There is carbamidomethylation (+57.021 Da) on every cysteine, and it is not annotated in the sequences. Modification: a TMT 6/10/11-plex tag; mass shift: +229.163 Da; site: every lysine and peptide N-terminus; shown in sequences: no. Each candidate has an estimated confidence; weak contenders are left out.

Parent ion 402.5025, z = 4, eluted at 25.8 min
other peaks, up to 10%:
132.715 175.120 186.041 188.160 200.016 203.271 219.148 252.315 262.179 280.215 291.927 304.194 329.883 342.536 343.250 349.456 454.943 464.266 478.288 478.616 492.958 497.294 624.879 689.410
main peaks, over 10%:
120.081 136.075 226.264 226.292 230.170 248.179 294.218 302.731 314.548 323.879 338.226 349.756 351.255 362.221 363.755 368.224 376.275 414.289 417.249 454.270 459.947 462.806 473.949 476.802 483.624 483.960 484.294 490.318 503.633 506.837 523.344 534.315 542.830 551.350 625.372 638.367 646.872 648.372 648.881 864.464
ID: KRPEDFK 0.95
Modifications: only the fixed ones | Calculated monoisotopic mass: 1605.9811 Da | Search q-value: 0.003 | Observed mass: 1605.981 Da
Peak identities: 120.081 = Imm-F | 230.170 = whole tag | 262.179 = y2^2 | 294.218 = b1^2 | 323.879 = b4^3 | 362.221 = b5^3 | 363.755 = b2-17^2 | 376.275 = y1 | 476.802 = b4-17^2 | 523.344 = y2 | 534.315 = b5-17^2 | 542.830 = b5^2 | 638.367 = y3 | 864.464 = y5

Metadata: The sample was obtained from Homo sapiens. Recorded for this sample: strain: SaOS-2; material: osteosarcoma cells; tmt mix: MST4 overexpression and empty vector control, three replicates each. Proteins were digested with trypsin. Spectra from Orbitrap Fusion, fragmentation method HCD.